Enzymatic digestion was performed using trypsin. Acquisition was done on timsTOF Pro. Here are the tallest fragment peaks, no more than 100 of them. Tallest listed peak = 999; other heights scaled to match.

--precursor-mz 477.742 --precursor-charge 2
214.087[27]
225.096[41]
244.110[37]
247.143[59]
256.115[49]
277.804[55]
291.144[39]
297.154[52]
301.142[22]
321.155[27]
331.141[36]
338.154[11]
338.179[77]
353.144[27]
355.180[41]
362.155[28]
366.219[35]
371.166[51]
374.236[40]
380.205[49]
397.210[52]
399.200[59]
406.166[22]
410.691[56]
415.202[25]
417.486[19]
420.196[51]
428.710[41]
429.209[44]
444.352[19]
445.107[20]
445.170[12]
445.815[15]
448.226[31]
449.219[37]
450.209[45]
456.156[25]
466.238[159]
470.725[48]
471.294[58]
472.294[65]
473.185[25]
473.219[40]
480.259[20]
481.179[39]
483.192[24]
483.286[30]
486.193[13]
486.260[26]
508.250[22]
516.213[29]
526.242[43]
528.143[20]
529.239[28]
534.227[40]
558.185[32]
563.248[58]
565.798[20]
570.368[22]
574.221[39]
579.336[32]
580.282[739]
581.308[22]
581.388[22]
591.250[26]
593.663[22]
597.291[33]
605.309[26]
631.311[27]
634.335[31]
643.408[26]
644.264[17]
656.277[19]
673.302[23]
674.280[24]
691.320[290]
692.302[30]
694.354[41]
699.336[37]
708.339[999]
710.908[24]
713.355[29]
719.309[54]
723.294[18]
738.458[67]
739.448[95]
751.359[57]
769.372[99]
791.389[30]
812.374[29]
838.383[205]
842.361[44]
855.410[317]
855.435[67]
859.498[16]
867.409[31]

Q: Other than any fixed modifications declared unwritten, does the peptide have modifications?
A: No modifications to list.

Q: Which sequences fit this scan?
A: VFQNQYR (prob. 99%)

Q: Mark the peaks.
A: y5 = 708.339, y4 = 580.282, y6 = 855.410, y5-NH3 = 691.320, y6-NH3 = 838.383, y3 = 466.238, y2 = 338.179, b2 = 247.143, y4-NH3 = 563.248, internal-QNQ = 371.166, internal-QNQY = 534.227, y3-NH3 = 449.219, y3-H2O = 448.226, y2-NH3 = 321.155

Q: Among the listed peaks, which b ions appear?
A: b2.

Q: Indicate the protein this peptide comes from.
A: ATPase (BKM63_13600, A0A1J7CPH0), residues 611 to 617; the same sequence is also encoded elsewhere (other genes: 1).